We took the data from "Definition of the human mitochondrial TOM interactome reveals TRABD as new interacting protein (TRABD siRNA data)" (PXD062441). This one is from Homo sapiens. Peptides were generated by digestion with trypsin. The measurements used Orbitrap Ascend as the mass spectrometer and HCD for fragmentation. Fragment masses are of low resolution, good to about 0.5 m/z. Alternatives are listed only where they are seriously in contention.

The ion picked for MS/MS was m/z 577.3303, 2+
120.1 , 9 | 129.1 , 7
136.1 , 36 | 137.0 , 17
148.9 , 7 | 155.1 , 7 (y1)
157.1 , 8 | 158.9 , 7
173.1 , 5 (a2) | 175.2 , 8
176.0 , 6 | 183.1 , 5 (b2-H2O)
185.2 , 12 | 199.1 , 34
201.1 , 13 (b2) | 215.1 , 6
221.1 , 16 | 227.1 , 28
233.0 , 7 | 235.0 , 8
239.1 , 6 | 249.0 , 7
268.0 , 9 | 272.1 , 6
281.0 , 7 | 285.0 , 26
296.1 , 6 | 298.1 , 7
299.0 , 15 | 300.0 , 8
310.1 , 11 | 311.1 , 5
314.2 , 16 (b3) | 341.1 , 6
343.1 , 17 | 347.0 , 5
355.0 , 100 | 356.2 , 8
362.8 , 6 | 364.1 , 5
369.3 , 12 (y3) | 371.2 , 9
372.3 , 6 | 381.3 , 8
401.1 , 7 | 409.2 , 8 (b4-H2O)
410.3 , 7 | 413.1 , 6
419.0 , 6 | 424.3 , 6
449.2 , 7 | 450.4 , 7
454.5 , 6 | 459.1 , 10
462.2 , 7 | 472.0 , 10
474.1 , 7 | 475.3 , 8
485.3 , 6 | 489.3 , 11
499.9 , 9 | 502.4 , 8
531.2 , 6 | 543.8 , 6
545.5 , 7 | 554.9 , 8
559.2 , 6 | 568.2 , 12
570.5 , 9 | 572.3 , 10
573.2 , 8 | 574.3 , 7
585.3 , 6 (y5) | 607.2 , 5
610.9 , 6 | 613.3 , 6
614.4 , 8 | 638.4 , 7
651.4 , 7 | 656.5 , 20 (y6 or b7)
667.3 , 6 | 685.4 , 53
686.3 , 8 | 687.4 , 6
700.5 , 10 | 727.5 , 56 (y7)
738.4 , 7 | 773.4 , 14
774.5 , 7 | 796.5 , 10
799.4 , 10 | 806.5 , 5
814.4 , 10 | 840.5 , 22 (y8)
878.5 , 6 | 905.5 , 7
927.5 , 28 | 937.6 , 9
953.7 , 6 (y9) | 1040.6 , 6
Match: EALIAASETLK[Label:13C(6)15N(2)] - 0.99
Modifications: a heavy SILAC label on K11
Cleavages seen: 6 of 10
Source protein: Structural maintenance of chromosomes protein 4 (SMC4, Q9NTJ3)
Protein positions: 525-535